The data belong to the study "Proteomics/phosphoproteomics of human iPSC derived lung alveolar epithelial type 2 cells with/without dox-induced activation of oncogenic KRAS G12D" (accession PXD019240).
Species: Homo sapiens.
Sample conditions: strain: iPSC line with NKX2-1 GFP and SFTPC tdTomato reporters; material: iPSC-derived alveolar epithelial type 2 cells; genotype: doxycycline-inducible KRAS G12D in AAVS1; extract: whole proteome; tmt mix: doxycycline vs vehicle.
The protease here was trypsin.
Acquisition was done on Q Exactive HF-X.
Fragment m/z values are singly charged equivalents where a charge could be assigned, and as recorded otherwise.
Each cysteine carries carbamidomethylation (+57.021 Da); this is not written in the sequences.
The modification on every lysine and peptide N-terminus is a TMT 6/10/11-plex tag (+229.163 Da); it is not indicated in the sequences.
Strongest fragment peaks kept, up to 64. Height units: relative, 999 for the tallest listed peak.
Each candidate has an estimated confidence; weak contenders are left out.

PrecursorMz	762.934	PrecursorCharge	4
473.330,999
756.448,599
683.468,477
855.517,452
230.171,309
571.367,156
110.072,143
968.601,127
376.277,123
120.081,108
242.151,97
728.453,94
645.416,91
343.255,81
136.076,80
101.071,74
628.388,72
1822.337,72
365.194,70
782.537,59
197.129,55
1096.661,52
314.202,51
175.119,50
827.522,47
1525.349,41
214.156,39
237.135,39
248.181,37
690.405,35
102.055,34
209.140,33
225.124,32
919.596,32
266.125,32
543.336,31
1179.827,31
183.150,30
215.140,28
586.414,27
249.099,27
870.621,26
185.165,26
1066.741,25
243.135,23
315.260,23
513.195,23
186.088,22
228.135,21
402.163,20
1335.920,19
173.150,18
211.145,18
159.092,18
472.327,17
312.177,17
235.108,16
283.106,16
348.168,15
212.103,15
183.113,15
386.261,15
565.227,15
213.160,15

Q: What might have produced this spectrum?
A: LIDGQVIQLEDGSAAYVQHVPIPK, probability 99%

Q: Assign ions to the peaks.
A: 101.071 = Q immonium, 102.055 = E immonium, 110.072 = H immonium, 136.076 = Y immonium, 183.150 = internal PI-CO, 185.165 = internal VI-CO, 186.088 = internal GQ, 197.129 = internal VP, 209.140 = internal HV-CO, 211.145 = internal PI, 213.160 = internal VI, 214.156 = internal IQ-CO, 215.140 = internal LE-CO, 225.124 = internal LE-H2O, 228.135 = internal QV, 230.171 = intact tag, 235.108 = internal AY, 237.135 = internal HV, 242.151 = internal IQ, 243.135 = internal LE, 266.125 = internal QH, 315.260 = a1, 343.255 = b1, 365.194 = internal VQH, 376.277 = y1, 473.330 = y2, 571.367 = b3, 586.414 = y3, 628.388 = b4, 683.468 = y4, 728.453 = a5, 756.448 = b5, 782.537 = y5, 827.522 = a6, 855.517 = b6, 919.596 = y6, 968.601 = b7, 1096.661 = b8

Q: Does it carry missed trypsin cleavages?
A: Missed cleavages: none.

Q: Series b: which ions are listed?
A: b1, b3, b4, b5, b6, b7 and b8.

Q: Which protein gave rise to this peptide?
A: Zinc finger protein 143 (ZNF143, P52747), residues 72 to 95.